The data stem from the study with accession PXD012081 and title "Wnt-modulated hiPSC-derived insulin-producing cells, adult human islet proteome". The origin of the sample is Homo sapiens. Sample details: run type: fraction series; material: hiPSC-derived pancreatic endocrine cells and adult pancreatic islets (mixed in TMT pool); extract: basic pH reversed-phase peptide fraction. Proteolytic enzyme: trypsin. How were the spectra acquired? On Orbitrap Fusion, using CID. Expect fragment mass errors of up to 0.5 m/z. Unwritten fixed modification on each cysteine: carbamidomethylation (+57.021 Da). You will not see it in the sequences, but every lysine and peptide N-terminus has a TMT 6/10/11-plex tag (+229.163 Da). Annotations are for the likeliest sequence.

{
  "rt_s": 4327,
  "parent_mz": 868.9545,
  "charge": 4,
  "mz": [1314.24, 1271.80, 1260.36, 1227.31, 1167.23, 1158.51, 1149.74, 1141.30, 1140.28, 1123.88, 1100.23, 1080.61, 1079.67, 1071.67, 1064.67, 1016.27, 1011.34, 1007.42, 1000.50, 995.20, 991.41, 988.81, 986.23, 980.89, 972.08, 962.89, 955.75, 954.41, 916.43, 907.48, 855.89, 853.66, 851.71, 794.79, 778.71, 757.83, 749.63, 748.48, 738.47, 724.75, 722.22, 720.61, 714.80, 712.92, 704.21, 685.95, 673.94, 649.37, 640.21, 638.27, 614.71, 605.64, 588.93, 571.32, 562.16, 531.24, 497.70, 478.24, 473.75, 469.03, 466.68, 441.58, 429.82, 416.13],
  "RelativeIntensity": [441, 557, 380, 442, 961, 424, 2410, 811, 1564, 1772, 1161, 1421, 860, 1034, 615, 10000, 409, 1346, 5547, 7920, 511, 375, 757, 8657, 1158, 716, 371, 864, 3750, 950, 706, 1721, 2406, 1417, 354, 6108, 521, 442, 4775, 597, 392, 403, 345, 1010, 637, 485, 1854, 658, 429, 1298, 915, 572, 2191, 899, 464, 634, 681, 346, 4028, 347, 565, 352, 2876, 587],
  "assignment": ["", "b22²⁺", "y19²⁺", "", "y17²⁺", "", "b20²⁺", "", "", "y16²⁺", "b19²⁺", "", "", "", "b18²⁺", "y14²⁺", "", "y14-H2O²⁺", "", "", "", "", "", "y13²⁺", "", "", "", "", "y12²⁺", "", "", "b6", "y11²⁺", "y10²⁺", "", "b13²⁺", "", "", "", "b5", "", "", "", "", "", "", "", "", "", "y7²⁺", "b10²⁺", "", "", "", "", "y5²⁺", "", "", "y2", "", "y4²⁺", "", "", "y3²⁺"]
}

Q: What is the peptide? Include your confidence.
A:
1. AQPPTETGESSQAEENIEAVDETKPK (prob. 0.99)